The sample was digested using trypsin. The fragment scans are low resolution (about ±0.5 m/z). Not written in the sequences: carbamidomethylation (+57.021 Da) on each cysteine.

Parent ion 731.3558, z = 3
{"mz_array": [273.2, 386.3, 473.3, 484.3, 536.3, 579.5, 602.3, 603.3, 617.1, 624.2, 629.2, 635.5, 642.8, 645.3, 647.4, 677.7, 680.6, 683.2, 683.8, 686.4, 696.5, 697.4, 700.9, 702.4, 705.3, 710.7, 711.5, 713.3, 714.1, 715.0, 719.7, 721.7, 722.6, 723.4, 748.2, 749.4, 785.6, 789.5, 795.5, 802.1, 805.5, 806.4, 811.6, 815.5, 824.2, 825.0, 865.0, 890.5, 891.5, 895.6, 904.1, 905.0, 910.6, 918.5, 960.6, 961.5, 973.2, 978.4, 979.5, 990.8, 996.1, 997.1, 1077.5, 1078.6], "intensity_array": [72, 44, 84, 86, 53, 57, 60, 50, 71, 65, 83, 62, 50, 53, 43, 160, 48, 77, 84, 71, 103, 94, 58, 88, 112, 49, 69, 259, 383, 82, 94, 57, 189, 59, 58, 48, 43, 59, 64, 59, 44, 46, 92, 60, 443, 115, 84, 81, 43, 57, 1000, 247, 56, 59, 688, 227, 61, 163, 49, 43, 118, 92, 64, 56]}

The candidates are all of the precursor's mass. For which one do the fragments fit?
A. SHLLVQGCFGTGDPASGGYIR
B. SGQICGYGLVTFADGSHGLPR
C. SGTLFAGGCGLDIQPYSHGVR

Select B (SGQICGYGLVTFADGSHGLPR). Ion matches (b and y): 4 for A, 11 for B and 2 for C.

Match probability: 99%
Fragment annotation: 273.2 is b3, 386.3 is b4, 629.2 is y12++, 702.4 is y20+++, 714.1 is y14++, 748.2 is b7-H2O, 795.5 is y15++, 806.4 is b8-NH3, 824.2 is y16++, 904.1 is y17++, 918.5 is b9-H2O, 960.6 is y18++